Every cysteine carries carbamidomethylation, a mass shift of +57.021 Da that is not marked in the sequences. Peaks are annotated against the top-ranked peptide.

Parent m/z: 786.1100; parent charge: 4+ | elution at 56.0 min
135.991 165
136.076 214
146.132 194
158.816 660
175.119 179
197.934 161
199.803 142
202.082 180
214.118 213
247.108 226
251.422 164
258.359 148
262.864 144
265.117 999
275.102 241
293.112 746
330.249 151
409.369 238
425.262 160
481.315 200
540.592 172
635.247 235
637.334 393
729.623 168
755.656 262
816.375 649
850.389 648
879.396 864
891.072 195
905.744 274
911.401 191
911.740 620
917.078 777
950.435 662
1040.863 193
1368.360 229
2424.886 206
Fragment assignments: y1 +R = 175.119, y3 +LH = 425.262, y20³⁺ = 816.375, y23³⁺ +NST = 917.078, b2 +EY = 293.112, b2-H2O = 275.102, a2 = 265.117, immonium Y = 136.076
Best candidate: EYVNSTSEESHDEDEIRPVQQQDLHR with an M+1 precursor
Confidence: low, 55%
Observed mass: 3140.411 Da (M+1 peak)

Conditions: The sample was taken from Homo sapiens. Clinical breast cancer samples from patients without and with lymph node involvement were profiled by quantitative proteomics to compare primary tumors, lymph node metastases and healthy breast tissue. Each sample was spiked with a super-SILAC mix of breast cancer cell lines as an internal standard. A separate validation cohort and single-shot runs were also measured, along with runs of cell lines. Digestion enzyme: trypsin. Spectra were acquired by HCD fragmentation.